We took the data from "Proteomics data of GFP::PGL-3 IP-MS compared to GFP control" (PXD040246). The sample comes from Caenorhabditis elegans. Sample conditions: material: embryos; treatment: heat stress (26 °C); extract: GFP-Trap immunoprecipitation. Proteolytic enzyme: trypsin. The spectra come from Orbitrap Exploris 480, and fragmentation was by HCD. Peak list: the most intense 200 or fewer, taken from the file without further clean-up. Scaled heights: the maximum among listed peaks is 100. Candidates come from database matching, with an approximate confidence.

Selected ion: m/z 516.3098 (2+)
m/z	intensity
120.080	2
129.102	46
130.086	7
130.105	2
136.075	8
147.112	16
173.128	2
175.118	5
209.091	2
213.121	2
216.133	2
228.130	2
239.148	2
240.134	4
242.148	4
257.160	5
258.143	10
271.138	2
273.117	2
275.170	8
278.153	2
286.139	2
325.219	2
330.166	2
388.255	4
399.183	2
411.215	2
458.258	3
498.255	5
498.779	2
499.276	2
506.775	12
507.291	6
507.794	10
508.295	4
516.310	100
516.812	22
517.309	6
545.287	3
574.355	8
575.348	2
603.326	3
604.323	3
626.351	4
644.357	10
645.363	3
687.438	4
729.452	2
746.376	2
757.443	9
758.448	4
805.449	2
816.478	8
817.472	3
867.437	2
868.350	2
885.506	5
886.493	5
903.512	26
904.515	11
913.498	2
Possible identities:
1. KSEISVIQK [almost certain]
Modifications: none
Monoisotopic mass: 1030.6023 Da
Cleavages seen: 8 of 8
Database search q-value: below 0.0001
Protein match: TOG domain-containing protein (gcn-1, B3CJ34)
Location: 336-344
Order not fixed by the main ion series: none
Fragment assignments: y1 = 147.11, y2 = 275.17, y3 = 388.26, y5 = 574.36, y6 = 687.44, y7 = 816.48, y8 = 903.51, b2 = 216.13, b4 = 458.26, b5 = 545.29, b6 = 644.36, b7 = 757.44, b8 = 885.51, y1-H2O = 129.10, y1-NH3 = 130.09, y2-H2O = 257.16, y2-NH3 = 258.14, b6-H2O = 626.35, a7 = 729.45, p-NH3++ = 507.79, p++ = 516.31, int IQ = 242.15, int SEI = 330.17, y1-H2O iso1 = 130.11, p-NH3++ iso1 = 508.30, p++ iso1 = 516.81, b6 iso1 = 645.36, b7 iso1 = 758.45, y8 iso1 = 904.52